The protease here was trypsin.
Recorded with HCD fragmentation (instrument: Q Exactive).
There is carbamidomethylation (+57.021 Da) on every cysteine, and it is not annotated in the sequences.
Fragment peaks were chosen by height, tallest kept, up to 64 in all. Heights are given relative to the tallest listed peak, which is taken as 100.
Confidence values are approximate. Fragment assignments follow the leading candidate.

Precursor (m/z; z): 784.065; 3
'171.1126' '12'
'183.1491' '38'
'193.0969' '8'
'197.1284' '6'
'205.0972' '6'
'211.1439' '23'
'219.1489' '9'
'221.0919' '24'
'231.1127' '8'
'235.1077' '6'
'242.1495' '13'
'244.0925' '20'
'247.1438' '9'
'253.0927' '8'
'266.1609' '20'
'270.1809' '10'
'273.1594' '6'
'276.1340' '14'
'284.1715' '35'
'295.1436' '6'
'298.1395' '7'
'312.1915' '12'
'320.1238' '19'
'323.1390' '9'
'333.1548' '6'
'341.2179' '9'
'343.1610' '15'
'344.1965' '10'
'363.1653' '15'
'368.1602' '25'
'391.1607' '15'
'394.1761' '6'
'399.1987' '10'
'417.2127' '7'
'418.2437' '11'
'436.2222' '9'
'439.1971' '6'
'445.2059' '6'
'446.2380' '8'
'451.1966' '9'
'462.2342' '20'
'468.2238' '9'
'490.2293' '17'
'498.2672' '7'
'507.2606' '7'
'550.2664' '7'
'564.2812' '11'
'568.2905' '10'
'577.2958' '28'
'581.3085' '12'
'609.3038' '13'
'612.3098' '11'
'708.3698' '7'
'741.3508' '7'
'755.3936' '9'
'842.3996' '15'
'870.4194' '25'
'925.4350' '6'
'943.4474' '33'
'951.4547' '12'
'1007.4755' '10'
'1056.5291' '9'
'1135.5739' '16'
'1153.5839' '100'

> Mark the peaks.
284.1715 [y2 +HK]; 399.1987 [y3 +D]; 498.2672 [y4 +V]; 612.3098 [y5 +N]; 741.3508 [y6 +E]; 842.3996 [y7 +T]; 943.4474 [y8 +T]; 1056.5291 [y9 +L]; 1153.5839 [y10 +P]; 577.2958 [y10 2+]; 221.0919 [b2 +YG]; 368.1602 [b3 +F]; 439.1971 [b4 +A]; 609.3038 [b6 +GL]; 708.3698 [b7 +V]; 951.4547 [b10 +AGD]; 266.1609 [y2-H2O]; 925.4350 [y8-H2O]; 1135.5739 [y10-H2O]; 568.2905 [y10-H2O 2+]; 193.0969 [a2]; 581.3085 [a6]; 171.1126 [GL internal]; 183.1491 [PL-CO internal]; 197.1284 [VP internal]; 205.0972 [GF internal]; 211.1439 [PL internal]; 219.1489 [FV-CO internal]; 242.1495 [AGL internal]; 244.0925 [EN internal]; 247.1438 [FV internal]; 253.0927 [DH internal]; 270.1809 [GLV internal]; 276.1340 [GFA internal]; 312.1915 [PLT internal]; 320.1238 [GDF internal]; 333.1548 [GFAG internal]; 341.2179 [AGLV internal]; 343.1610 [ENV internal]; 344.1965 [FVP internal]; 391.1607 [AGDF internal]

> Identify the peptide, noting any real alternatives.
YGFAGLVAGDFVPLTTENVDHK
Chance of being right: 99%

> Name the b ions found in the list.
b2, b3, b4, b6, b7 and b10.

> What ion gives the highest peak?
m/z 1153.5839, ion y10, the last 10 residues (PLTTENVDHK), charge 1+.